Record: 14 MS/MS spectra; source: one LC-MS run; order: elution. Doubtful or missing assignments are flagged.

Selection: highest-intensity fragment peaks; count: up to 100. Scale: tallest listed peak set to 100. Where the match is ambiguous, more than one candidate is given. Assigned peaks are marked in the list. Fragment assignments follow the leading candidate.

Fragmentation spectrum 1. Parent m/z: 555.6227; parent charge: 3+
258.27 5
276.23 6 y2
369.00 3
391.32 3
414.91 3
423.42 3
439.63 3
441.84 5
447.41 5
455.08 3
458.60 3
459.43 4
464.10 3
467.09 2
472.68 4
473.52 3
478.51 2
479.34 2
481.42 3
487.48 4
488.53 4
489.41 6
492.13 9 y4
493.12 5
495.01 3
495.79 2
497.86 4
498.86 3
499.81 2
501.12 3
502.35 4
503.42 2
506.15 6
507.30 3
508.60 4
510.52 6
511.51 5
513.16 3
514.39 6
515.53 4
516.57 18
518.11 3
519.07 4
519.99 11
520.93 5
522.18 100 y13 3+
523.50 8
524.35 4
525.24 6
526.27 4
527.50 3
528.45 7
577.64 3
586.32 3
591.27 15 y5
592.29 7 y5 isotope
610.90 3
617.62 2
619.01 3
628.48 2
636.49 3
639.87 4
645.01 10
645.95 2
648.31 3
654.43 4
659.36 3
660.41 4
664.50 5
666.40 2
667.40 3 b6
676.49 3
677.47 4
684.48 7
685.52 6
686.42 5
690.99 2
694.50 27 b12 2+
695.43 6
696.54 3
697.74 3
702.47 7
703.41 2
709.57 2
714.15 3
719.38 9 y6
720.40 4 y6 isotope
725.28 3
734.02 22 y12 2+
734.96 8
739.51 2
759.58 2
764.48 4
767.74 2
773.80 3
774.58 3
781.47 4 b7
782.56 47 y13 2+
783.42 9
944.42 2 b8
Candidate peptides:
- VPVKNENYQVTDEK at M+2 0.90
PTMs: none
Organism: Drosophila melanogaster

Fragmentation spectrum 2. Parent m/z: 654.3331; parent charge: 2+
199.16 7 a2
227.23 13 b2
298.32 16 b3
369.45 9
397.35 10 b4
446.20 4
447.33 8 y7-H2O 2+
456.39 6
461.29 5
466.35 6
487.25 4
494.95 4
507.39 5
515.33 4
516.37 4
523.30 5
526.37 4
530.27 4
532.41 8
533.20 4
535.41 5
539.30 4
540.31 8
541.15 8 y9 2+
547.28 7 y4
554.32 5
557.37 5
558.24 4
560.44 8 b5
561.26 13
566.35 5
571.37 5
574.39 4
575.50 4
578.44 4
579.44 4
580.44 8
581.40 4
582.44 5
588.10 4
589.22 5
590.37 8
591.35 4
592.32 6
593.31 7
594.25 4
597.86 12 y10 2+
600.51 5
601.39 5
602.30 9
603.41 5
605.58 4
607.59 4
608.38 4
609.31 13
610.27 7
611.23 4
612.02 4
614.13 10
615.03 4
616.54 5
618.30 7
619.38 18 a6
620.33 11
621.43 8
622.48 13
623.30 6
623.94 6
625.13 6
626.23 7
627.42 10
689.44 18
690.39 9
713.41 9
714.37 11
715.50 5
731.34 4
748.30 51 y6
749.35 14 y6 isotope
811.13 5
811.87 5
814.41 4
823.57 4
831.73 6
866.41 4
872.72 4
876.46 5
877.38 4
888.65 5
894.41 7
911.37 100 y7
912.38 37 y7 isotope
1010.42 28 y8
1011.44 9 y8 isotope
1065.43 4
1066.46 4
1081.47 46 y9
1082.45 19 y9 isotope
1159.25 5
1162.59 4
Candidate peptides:
- ILAVYSNND[Carbamidomethyl]NK 0.70

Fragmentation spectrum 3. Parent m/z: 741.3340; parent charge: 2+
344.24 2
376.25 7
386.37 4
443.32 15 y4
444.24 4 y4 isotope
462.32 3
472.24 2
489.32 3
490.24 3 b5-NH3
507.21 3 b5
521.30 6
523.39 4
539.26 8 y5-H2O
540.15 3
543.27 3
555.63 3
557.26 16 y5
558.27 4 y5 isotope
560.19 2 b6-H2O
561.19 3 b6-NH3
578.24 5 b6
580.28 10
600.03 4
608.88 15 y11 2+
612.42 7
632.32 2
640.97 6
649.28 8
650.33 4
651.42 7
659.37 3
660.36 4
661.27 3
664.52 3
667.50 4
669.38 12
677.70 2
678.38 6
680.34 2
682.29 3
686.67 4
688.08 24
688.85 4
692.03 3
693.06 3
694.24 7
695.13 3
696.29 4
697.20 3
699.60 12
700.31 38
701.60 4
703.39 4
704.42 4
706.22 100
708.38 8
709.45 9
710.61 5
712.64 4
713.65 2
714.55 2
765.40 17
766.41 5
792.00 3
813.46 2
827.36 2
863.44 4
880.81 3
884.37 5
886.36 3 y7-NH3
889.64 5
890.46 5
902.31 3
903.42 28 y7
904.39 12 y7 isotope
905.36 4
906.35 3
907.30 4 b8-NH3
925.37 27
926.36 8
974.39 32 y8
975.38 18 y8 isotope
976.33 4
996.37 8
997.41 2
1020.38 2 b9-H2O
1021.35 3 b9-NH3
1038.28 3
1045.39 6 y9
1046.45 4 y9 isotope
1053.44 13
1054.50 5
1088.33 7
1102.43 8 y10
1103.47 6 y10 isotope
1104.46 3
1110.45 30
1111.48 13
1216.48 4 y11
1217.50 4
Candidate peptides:
- YTNGAAC[Carbamidomethyl]WNGPNR at M+1 0.90
PTMs: carbamidomethylation on C7
Organism: Drosophila melanogaster

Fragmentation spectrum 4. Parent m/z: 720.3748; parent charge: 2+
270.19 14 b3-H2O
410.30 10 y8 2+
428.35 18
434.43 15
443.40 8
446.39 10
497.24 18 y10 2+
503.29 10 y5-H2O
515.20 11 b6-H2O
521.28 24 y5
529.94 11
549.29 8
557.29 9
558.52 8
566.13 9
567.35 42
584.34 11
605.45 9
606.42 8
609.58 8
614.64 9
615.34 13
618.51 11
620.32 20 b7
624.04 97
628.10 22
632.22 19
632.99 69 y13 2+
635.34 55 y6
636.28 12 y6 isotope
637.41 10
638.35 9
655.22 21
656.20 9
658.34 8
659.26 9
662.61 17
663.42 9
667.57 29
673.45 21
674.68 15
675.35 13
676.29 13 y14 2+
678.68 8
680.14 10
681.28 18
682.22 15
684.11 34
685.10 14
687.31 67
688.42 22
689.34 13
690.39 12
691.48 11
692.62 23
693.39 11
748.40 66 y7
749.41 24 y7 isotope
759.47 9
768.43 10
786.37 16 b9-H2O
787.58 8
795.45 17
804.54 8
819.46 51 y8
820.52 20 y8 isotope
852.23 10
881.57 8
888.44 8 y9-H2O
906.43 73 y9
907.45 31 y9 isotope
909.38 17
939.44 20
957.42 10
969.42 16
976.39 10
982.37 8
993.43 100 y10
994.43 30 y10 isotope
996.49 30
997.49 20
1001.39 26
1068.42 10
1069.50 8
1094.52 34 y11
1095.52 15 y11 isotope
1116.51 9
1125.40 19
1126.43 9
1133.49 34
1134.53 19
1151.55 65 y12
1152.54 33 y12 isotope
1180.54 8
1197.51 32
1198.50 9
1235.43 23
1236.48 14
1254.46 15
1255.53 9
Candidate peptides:
- SSIGTSSALNSSSLK at M+1 0.99
PTMs: none
Organism: Drosophila melanogaster

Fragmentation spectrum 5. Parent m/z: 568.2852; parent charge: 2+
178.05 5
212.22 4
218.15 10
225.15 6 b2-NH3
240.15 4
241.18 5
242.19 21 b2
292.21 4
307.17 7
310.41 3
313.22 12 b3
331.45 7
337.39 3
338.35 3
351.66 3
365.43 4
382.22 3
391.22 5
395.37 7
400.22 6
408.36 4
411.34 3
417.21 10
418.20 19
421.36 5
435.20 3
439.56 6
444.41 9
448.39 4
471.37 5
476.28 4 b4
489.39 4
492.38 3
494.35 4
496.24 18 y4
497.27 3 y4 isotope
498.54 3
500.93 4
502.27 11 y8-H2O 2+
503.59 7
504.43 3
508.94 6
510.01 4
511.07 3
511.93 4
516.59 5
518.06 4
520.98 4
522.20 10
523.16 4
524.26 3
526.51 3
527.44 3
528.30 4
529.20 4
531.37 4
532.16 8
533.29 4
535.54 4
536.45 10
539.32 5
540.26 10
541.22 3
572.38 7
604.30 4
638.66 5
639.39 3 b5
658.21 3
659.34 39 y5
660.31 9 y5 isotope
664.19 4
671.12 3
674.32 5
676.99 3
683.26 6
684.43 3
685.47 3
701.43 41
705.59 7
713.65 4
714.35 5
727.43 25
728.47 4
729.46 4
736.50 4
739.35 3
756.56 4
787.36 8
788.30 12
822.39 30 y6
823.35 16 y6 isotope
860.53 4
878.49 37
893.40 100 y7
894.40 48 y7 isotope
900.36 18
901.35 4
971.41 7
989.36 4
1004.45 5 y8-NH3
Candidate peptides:
- LQAYYTYGR at M+1 0.99
PTMs: none
Organism: Drosophila melanogaster

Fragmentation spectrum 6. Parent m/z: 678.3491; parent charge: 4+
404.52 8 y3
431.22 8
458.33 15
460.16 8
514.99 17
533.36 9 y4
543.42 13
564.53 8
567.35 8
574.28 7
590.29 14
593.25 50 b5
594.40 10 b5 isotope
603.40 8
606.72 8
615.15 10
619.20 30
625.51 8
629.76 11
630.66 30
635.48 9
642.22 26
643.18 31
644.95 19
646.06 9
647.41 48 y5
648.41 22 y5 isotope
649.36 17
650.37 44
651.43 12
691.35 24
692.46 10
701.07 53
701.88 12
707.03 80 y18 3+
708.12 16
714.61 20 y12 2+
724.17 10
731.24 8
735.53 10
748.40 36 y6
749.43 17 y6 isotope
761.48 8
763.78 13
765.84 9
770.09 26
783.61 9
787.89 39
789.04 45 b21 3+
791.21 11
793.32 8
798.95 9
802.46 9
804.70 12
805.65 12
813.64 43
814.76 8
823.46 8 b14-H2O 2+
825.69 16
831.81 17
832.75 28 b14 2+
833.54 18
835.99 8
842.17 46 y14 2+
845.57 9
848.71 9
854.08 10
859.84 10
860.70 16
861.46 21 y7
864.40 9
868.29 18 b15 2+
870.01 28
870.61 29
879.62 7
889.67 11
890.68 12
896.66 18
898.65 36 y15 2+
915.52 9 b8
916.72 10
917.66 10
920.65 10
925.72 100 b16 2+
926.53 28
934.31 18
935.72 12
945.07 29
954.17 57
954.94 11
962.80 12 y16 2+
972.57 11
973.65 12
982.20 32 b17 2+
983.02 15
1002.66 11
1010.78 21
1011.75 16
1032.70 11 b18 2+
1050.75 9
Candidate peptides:
- VHVEQPPQIVRPPWADLTNEGD[Carbamidomethyl]R 0.45
- VHVEQPPQIVRPPWADLTNE[Carbamidomethyl]GDR 0.30
Positional isomers that this scan does not fully resolve.

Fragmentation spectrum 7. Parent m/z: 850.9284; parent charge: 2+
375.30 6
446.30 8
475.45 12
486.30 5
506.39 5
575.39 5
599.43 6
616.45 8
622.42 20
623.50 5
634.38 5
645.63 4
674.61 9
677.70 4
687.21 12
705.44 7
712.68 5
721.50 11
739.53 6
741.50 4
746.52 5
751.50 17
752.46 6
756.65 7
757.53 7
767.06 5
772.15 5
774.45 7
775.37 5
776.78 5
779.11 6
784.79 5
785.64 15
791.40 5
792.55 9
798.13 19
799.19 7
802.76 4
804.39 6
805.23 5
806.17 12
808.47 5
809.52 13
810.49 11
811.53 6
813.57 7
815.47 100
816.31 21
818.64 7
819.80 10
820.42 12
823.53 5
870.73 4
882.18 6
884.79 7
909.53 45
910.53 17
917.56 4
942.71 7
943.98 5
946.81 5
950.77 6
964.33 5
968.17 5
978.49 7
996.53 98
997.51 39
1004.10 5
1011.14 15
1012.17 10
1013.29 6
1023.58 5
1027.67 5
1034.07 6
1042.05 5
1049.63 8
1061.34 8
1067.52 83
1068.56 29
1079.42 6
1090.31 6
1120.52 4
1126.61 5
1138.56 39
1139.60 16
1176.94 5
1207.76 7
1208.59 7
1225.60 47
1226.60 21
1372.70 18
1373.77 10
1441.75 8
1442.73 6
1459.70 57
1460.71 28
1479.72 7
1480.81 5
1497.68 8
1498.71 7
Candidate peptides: unidentified

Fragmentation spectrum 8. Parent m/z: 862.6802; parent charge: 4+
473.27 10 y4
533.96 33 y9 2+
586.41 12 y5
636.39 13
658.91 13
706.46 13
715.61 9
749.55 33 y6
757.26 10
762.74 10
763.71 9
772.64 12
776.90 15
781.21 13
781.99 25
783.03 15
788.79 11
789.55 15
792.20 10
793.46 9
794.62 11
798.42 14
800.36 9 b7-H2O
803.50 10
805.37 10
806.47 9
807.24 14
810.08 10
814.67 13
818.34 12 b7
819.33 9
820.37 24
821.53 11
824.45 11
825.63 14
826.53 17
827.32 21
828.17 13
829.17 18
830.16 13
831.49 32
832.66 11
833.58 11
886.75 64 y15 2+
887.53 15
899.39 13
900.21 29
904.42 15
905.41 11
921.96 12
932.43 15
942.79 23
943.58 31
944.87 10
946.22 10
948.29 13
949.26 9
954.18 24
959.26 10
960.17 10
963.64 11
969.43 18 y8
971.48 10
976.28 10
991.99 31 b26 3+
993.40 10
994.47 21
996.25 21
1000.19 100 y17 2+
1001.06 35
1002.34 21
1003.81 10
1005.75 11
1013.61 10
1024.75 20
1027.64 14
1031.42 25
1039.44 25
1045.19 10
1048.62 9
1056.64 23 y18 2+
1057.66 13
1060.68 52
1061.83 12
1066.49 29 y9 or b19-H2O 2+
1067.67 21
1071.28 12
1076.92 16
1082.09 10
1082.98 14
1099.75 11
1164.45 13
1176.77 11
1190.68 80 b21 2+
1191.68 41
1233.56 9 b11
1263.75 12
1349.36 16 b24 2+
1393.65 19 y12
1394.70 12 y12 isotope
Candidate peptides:
- AEIQC[Carbamidomethyl]TDKDDGTLNISYKPTEPGYYIVNLK at M+2 0.98
PTMs: carbamidomethylation on C5

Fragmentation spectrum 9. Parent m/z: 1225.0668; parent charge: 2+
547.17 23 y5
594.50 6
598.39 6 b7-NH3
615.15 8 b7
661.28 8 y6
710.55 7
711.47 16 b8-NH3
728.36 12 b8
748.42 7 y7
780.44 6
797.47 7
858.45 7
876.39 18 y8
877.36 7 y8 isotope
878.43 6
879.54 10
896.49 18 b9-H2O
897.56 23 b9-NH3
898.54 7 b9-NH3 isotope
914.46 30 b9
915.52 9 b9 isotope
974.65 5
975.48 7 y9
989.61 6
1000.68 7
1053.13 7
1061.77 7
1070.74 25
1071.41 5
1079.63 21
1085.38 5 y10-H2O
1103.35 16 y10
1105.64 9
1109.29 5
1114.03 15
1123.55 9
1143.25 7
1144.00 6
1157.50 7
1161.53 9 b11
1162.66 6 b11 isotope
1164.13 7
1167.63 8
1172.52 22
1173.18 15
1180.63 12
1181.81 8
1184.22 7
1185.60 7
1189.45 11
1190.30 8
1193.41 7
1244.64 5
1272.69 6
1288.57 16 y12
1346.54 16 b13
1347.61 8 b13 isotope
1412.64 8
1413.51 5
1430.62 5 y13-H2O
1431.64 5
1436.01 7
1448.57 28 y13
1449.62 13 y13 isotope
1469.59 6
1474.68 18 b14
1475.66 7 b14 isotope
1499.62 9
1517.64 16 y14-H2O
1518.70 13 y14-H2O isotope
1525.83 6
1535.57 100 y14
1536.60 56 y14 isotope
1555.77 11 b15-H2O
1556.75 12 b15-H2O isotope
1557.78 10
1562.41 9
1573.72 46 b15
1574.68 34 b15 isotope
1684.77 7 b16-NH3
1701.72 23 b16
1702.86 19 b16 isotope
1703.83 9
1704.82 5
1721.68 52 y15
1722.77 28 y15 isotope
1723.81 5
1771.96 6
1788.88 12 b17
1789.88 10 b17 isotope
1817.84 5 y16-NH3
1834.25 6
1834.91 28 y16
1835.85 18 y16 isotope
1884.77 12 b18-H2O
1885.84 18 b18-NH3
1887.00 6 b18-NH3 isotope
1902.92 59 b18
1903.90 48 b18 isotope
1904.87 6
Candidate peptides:
- VSAGNSVLWSC[Carbamidomethyl]GQQVQSNPSASW 0.99
PTMs: carbamidomethylation on C11
Organism: Drosophila melanogaster
Termini: one end was not made by the enzyme

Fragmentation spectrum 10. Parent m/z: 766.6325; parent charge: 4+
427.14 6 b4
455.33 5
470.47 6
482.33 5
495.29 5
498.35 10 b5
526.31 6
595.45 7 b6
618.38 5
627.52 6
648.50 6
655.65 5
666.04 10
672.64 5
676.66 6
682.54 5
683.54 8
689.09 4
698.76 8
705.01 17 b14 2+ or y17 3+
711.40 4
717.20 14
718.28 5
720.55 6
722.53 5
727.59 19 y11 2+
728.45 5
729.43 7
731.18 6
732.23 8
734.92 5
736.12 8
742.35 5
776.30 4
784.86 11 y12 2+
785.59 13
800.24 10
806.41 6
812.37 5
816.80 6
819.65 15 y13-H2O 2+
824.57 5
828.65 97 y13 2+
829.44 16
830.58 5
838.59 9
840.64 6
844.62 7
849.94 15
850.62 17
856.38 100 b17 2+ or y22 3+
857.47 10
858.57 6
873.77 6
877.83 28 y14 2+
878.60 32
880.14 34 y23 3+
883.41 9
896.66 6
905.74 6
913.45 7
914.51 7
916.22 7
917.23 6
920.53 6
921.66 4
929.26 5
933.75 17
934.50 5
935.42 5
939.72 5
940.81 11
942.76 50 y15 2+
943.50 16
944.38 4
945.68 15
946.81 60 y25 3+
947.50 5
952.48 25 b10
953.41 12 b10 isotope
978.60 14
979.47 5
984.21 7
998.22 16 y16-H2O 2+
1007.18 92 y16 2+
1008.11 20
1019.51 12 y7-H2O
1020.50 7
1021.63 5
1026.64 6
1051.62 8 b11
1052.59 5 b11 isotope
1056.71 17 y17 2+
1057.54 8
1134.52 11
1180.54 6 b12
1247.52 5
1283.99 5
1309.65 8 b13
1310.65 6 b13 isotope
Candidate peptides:
- ILAEAPDGGQVEEVSDTVDTWHFIH[Carbamidomethyl]LK 0.25
- ILAEAPDGGQVEEVSDTVDTWH[Carbamidomethyl]FIHLK 0.25
- ILAEAPDGGQVEEVSDTVD[Carbamidomethyl]TWHFIHLK 0.15
Positional isomers that this scan does not fully resolve.

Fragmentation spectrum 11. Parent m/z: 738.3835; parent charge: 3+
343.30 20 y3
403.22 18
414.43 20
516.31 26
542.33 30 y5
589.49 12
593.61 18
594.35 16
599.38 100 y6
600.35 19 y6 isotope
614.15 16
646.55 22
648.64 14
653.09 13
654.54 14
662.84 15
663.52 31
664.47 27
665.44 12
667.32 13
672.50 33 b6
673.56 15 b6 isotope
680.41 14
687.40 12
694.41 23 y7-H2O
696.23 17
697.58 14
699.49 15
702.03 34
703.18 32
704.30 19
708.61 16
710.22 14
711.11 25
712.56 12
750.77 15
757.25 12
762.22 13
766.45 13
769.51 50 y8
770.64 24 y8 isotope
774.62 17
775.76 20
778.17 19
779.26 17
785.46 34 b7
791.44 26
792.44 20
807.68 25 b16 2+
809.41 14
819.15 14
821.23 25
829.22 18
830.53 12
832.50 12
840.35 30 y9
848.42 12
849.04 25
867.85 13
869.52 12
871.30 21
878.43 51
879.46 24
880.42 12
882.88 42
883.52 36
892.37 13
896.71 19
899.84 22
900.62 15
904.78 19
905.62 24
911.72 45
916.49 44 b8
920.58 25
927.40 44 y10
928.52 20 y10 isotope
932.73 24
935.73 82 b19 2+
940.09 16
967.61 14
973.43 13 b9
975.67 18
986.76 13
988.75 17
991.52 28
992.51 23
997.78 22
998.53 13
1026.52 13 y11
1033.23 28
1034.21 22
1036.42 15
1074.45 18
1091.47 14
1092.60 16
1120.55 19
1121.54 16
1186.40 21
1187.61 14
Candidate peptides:
- TDVQEVIMGNVVSAGLGQAPAR at M+1 0.85
- TDVQEVIMGN[Deamidated]VVSAGLGQAPAR 0.15
The 1 Da shift has two readings: isotope or deamidation.
PTMs: none
Organism: Drosophila melanogaster

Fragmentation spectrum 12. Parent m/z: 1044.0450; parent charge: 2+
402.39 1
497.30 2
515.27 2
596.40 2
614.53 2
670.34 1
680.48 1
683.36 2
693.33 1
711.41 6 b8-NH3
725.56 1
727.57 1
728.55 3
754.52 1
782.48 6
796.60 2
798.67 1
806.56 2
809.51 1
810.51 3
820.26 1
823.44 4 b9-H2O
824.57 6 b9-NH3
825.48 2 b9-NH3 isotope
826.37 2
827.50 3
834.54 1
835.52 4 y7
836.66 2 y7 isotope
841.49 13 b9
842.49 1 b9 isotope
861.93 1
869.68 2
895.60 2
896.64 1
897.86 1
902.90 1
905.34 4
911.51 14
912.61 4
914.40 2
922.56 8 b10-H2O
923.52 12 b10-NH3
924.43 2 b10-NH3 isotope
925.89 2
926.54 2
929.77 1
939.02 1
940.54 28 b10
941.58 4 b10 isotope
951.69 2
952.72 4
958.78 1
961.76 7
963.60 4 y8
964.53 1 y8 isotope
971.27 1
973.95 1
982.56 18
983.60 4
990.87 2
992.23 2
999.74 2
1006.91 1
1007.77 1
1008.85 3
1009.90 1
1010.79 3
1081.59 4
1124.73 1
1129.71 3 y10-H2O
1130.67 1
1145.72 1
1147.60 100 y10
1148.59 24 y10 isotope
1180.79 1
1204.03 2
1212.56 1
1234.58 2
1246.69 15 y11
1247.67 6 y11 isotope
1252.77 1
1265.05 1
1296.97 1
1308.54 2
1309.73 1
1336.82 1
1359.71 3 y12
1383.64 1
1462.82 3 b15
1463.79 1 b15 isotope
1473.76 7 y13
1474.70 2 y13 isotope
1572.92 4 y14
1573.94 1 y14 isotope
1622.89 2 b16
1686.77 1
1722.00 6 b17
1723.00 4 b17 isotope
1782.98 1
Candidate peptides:
- SGDAAIVNLVPSKPLC[Carbamidomethyl]VEAF 0.99
PTMs: carbamidomethylation on C16
Organism: Drosophila melanogaster
Termini: one end was not made by the enzyme

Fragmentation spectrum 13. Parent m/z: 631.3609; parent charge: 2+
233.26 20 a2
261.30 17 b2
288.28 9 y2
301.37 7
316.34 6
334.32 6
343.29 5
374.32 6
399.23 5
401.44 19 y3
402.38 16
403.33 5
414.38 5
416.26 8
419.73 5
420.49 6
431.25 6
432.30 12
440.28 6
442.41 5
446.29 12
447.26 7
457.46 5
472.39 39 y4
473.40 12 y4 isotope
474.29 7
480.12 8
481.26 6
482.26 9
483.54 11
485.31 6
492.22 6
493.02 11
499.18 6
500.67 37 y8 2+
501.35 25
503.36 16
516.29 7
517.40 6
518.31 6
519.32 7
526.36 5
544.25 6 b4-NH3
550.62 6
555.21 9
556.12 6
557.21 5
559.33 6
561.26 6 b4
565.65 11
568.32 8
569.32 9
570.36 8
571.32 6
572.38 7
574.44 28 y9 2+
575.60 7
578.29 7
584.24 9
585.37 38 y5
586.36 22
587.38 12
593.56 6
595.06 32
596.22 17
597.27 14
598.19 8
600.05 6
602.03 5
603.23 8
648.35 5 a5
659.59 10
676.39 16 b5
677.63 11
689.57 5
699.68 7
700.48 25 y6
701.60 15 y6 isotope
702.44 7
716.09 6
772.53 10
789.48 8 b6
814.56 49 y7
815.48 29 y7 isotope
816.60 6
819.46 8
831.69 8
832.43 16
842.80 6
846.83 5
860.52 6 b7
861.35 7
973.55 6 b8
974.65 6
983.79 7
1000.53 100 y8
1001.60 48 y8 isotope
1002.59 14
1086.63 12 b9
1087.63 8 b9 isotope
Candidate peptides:
- LFWNDIALIR at M+1 0.99
PTMs: none

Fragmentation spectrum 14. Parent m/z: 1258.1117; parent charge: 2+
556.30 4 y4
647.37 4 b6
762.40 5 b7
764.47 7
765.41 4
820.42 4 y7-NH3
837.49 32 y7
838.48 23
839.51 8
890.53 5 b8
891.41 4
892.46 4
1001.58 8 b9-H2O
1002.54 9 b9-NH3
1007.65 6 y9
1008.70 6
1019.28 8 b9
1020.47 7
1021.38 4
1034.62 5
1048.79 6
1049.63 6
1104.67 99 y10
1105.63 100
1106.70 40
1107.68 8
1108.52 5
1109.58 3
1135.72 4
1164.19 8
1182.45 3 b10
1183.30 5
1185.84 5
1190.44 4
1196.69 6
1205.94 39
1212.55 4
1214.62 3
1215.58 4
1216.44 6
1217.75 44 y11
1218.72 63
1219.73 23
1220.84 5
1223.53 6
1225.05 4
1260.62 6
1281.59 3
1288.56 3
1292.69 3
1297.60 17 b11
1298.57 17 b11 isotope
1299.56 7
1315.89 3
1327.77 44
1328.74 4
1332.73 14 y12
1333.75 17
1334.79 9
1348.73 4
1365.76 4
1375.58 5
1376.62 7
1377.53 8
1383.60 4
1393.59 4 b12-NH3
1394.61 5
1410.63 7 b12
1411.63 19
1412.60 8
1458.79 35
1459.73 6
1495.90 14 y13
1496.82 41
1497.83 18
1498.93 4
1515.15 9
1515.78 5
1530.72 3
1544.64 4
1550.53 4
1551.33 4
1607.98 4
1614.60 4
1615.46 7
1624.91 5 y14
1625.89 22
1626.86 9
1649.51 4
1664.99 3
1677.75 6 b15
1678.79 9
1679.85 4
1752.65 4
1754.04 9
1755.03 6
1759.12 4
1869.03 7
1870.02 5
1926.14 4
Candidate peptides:
- TSDDDIDKEYDLPGLPALAFYR at M+1 0.99
PTMs: none
Organism: Drosophila melanogaster

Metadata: The sample was taken from Drosophila melanogaster. Peptides were generated by digestion with trypsin. MS instrument: LTQ Orbitrap Velos | fragmentation: CID. Expect fragment mass errors of up to 0.5 m/z.